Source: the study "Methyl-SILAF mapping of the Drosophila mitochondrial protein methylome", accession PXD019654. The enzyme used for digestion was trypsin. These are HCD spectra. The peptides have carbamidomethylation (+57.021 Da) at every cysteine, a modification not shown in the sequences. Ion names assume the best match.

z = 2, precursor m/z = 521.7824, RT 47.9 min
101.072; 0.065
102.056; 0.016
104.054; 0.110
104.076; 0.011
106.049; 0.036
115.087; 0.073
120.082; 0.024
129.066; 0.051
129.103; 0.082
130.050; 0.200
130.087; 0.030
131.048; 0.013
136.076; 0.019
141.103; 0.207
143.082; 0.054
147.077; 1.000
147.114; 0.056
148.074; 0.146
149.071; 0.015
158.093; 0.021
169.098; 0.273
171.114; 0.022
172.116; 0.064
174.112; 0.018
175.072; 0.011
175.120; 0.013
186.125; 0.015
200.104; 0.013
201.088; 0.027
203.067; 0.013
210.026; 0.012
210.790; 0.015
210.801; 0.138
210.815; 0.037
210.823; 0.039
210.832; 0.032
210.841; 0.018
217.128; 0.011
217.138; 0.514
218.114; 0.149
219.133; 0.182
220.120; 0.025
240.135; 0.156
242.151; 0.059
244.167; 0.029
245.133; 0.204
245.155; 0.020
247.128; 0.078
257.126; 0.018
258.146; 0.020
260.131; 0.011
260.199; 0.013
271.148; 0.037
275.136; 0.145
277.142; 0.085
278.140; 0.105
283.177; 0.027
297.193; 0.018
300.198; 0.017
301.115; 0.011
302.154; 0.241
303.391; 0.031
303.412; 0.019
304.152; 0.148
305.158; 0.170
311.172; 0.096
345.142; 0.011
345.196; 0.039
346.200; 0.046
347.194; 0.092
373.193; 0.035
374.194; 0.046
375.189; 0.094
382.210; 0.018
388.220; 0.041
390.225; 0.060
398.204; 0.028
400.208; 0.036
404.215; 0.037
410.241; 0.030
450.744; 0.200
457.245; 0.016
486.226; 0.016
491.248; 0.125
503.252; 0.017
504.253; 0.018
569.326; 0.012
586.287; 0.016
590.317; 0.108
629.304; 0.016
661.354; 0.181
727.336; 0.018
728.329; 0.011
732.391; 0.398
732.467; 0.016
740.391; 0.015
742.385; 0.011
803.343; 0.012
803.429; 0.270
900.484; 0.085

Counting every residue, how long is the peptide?
Residue count: 12.

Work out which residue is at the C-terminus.
Residue: lysine (K).

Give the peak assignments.
147.114 → y(1) +K
347.194 → y(3) +AE
404.215 → y(4) +G
491.248 → y(5) +S
590.317 → y(6) +V
661.354 → y(7) +A
732.391 → y(8) +A
803.429 → y(9) +A
900.484 → y(10) +P
450.744 → y(10)++
143.082 → b(2) +AA
240.135 → b(3) +P
311.172 → b(4) +A
382.210 → b(5) +A
129.103 → y(1)-H2O
130.087 → y(1)-NH3
258.146 → y(2)-H2O
115.087 → a(2)
283.177 → a(4)
242.151 → internal-AAV
345.142 → internal-SGAE
410.241 → internal-PAAAV
102.056 → immonium E

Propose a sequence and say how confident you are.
{"AAPAAAVSGAEK": 0.99}

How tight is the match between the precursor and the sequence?
Error +4.6 ppm vs. calculated m/z 521.7800.